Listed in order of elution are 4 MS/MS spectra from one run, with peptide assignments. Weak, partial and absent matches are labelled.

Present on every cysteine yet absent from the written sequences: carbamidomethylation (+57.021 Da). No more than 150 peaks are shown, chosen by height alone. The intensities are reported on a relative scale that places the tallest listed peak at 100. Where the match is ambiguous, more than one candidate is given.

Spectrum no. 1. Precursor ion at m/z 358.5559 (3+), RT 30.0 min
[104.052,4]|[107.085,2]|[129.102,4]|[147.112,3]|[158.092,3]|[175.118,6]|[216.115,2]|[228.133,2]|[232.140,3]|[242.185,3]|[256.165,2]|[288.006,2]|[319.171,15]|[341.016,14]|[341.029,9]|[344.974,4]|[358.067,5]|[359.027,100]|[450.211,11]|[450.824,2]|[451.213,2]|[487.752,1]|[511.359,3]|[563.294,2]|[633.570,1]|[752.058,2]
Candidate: LKVVALMSGR
Chance of being right: 95%
Modifications: none | Calculated monoisotopic mass: 1072.6427 Da | Precursor error: +3.0 ppm
Peak assignments:
imm(M) 104.052
y1-NH3 158.092
y1 175.118
y2 232.140
b2 242.185
y3 319.171
y4 450.211
y4+i 451.213
b5 511.359
y5 563.294

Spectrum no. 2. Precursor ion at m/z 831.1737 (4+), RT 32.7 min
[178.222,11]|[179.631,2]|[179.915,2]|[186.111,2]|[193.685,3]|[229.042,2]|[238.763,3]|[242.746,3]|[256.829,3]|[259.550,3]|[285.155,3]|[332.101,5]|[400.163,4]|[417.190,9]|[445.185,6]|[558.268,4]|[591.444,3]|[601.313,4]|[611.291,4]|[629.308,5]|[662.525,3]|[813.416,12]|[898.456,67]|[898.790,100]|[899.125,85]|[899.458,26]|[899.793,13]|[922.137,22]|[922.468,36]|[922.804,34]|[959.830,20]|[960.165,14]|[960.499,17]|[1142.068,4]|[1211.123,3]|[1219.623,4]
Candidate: CGGGLLAPSAPESQWASPPRQPQQPQRPPAR
Chance of being right: 60%
Peak assignments:
GGGL internal 285.155
b4 332.101
a5 417.190
b5 445.185
b6 558.268
a7 601.313
b7-H2O 611.291
b7 629.308
y21³⁺ 813.416
y24³⁺ 898.456
y24³⁺+i 898.790
y24³⁺+2i 899.125
y24³⁺+3i 899.458
y25³⁺ 922.137
y25³⁺+i 922.468
y25³⁺+2i 922.804
y26³⁺ 959.830
y26³⁺+i 960.165
y26³⁺+2i 960.499
y21²⁺ 1219.623

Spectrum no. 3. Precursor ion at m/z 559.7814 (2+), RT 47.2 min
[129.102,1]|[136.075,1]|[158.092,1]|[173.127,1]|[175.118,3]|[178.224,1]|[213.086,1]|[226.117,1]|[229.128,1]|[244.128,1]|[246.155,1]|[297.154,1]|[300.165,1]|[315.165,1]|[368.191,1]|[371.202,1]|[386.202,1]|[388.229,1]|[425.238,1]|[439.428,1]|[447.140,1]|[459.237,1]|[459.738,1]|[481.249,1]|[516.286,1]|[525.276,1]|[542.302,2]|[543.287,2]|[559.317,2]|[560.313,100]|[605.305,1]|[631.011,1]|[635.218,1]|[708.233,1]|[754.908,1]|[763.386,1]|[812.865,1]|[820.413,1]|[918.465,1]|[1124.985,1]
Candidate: no confident match

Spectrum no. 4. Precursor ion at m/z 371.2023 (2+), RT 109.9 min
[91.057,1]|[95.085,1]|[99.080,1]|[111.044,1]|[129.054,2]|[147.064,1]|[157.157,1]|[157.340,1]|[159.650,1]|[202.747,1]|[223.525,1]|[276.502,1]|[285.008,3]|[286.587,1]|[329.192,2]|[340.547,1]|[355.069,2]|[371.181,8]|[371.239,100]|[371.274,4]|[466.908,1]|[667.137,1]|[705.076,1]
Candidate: unknown

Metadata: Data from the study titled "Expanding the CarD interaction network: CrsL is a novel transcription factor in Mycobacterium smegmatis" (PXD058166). Source organism: Mycolicibacterium smegmatis. Sample conditions: material: cells; genotype: ApeB-FLAG; treatment: anhydrotetracycline induction; dose: 10 ng/mL anhydrotetracycline; time: stationary phase (24 h); medium: Middlebrook 7H9 with 0.2% glycerol and 0.05% Tween 80; extract: anti-FLAG immunoprecipitation eluate. The protease here was trypsin. Fragmentation was carried out by HCD, with Orbitrap Fusion Lumos as the instrument.